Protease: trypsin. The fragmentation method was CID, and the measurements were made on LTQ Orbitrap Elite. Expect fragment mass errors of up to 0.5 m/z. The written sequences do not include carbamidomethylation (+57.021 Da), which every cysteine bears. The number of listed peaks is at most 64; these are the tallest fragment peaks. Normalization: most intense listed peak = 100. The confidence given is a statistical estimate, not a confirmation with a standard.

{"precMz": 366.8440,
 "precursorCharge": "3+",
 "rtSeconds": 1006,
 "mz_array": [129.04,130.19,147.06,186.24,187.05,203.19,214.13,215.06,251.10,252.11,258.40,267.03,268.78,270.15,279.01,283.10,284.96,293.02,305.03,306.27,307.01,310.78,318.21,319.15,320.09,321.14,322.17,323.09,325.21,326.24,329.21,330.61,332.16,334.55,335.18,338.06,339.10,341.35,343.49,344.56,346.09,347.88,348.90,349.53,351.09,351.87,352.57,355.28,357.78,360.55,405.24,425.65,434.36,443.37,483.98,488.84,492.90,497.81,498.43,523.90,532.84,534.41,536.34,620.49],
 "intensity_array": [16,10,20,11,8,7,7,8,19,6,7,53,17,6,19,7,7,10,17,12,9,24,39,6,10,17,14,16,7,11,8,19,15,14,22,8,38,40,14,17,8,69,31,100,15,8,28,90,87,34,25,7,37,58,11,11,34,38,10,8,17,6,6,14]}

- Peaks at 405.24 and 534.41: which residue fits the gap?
  Gap of 129.17 observed, consistent with residue mass 129.04 for glutamate (E).

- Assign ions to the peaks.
  347.88 → b6^2
443.37 → y8^2
318.21 → y3
492.90 → y9^2
405.24 → y4
147.06 → y1
351.09 → b3
186.24 → a2
203.19 → y4^2
325.21 → y6^2
283.10 → b5^2
214.13 → b2
534.41 → y5

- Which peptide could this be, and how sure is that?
  1. NVHVDESGNK, probability 99%

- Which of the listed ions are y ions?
  y1, y3, y4, y5, y6, y8 and y9.

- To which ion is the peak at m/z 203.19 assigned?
  The peak at m/z 203.19 comes from y4^2, that is, the last 4 residues (SGNK), charge 2+.